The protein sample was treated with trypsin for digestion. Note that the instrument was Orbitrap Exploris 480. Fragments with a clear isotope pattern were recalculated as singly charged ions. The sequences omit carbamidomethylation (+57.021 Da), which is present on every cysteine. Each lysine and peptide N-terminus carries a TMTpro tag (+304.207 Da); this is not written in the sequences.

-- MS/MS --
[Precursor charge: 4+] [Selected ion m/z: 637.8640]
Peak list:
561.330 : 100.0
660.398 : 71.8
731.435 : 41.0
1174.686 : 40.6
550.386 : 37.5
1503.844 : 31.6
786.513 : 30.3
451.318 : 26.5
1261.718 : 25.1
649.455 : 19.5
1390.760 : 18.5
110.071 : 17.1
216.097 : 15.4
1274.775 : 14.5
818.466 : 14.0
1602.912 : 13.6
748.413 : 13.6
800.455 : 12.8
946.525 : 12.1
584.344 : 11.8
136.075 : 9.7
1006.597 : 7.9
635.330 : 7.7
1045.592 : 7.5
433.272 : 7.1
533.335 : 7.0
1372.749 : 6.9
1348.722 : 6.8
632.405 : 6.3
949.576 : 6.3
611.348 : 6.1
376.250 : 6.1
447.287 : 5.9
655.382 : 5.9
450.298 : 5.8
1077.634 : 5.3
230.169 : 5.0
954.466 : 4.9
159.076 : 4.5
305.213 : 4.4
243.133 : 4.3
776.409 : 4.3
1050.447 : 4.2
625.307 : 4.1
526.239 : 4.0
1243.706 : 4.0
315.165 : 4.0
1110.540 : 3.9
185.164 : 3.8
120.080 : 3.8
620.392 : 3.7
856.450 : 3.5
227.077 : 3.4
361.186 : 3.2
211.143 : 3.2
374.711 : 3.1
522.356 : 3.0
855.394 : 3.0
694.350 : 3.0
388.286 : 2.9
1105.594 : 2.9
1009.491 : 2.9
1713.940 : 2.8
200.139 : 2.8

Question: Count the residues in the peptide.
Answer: It has 19 residues.

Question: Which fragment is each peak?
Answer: y1 451.318 | y11 1503.844 | y12 1602.912 | b1 376.250 | b2 433.272 | b3 561.330 | b4 660.398 | b5 731.435 | b6 818.466 | b7 946.525 | b8 1045.592 | y13-NH3 1713.940 | b6-H2O 800.455 | a3 533.335 | a4 632.405 | int AS 159.076 | int SQ 216.097 | int SQV 315.165 | int PAGYH 526.239 | int PAGYHV 625.307 | immonium H 110.071 | immonium Y 136.075 | intact tag 305.213

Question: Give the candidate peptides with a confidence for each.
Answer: AGQVASQVVESPAGYHVIK, probability 90%; else AGQVASQVVESPAGYHIVK, probability 5%

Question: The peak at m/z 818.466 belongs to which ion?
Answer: The ion b6 gives the peak at m/z 818.466; it corresponds to the first 6 residues (AGQVAS), charge 1+.

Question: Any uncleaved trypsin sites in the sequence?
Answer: There are none.

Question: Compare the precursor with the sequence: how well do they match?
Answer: Against the calculated m/z of 637.8649, the error is -1.5 ppm.

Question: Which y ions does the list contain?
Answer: y1, y11 and y12.